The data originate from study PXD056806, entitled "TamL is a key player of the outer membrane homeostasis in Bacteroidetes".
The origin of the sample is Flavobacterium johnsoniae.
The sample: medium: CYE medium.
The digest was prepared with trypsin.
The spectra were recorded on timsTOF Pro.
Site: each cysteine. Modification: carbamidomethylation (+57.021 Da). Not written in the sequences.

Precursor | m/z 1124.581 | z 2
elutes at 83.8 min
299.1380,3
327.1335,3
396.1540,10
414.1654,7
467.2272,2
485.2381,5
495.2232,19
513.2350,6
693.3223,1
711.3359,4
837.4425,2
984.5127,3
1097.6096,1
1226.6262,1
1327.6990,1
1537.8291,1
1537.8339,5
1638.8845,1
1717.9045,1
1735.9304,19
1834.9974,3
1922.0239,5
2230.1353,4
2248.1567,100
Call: YYSVPTPLTELFFNTTINK
Confidence in the match: 0.99
Also possible: -
PTMs: none; Chemical formula: C107H158N22O31; Backbone bonds with an ion: 10 of 18; From protein: Putative porin (SAMN05444388_11364, A0A1M5UA42); Protein positions: 131-149; Precursor neutral mass: 2247.147 Da; Order not shown by the fragments: P7-L8, F13-K19
Marked peaks:
| m/z | ion |
|---|---|
| 299.14 | a2 |
| 327.13 | b2 |
| 396.15 | b3-H2O |
| 414.17 | b3 |
| 485.24 | a4 |
| 495.22 | b4-H2O |
| 513.24 | b4 |
| 693.32 | b6-H2O |
| 711.34 | b6 |
| 837.44 | y7 |
| 984.51 | y8 |
| 1097.61 | y9 |
| 1226.63 | y10 |
| 1327.70 | y11 |
| 1537.83 | y13 |
| 1638.88 | y14 |
| 1717.90 | y15-H2O |
| 1735.93 | y15 |
| 1835.00 | y16 |
| 1922.02 | y17 |
| 2248.16 | p |